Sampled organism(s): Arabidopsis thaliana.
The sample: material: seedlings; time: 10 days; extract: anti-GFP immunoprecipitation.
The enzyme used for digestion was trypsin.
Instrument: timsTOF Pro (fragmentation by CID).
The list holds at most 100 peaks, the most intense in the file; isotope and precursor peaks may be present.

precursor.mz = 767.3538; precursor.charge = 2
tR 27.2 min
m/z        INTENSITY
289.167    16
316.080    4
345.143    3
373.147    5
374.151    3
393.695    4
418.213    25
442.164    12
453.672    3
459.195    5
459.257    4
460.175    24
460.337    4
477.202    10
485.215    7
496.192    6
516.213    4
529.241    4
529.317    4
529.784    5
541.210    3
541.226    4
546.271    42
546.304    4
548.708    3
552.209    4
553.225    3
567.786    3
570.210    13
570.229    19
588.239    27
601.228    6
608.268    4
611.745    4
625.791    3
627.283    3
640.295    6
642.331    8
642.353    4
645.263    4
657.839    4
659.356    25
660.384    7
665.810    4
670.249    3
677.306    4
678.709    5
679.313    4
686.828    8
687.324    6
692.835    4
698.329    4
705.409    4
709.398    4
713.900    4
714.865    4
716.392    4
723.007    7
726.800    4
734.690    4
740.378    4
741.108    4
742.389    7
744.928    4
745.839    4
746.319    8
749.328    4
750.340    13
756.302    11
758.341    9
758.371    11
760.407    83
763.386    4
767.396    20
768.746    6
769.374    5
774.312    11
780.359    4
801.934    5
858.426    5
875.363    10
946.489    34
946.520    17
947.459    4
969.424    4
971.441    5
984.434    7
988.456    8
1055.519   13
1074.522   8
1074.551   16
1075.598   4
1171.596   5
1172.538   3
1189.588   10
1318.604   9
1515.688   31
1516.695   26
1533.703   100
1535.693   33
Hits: {"SGAEDQWTLQENR": "almost certain, 99%"}
Modifications: none
Theoretical neutral mass: 1532.6855 Da
Precursor error: +4.9 ppm
Backbone bonds with an ion: 9 of 12
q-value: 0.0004
Specificity: one end was not made by the enzyme
Order not shown by the fragments: S1-A3, N12-R13
Fragment annotation: 760.407 (y6), 546.271 (y4), 946.489 (y7), 588.239 (b6), 418.213 (y3), 659.356 (y5), 460.175 (b5), 570.229 (b6-H2O), 1074.551 (y8), 289.167 (y2), 442.164 (b5-H2O), 774.312 (b7), 756.302 (b7-H2O), 875.363 (b8), 1189.588 (y9), 758.341 (p-H2O 2+), 1318.604 (y10), 642.331 (y5-NH3), 686.828 (y11-NH3 2+), 746.319 (a7), 988.456 (b9), 742.389 (y6-H2O), 687.324 (y11-NH3 2+ 13C), 971.441 (b9-NH3), 529.241 (y4-NH3), 1172.538 (y9-NH3), 345.143 (b4)